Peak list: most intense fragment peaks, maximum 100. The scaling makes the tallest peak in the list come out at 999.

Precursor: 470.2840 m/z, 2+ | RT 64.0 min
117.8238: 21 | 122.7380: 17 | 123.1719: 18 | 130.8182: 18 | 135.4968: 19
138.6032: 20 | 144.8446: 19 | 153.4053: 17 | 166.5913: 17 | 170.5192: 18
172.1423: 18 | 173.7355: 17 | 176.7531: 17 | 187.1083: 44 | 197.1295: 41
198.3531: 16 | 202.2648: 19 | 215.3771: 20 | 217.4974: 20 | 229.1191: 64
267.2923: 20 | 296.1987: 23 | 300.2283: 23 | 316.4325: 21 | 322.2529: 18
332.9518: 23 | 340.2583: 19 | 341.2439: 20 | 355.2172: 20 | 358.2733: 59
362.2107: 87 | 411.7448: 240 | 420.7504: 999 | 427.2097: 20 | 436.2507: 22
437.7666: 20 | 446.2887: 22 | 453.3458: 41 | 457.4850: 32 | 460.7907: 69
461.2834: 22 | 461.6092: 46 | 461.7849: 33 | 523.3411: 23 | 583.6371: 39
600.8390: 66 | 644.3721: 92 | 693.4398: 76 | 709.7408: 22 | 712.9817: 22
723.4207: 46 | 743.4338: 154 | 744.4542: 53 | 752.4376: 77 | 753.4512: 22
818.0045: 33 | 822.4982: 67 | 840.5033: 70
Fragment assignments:
197.13 b2
229.12 y2-H2O
296.20 b3
411.74 b8++
420.75 y8++
461.28 parent-H2O++
523.34 b5
644.37 y6
693.44 b7
743.43 y7
822.50 b8
840.50 y8
Assignment: VPVARVAEV
How sure: high, 99%
Mods: none
Elemental formula: C42H74N12O12
Error: -1.6 ppm
Intensity explained: 58%
Observed mass: 938.553 Da
Order taken from the database: A4-R5, V6-A7

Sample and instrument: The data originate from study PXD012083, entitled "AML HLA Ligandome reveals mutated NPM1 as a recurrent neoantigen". This one is from Homo sapiens. Conditions of this sample: material: peripheral blood mononuclear cells; clinical group: acute myeloid leukemia; extract: HLA-bound peptides (immunoprecipitation). No protease step here; the peptides were measured undigested. Which fragmentation method? CID.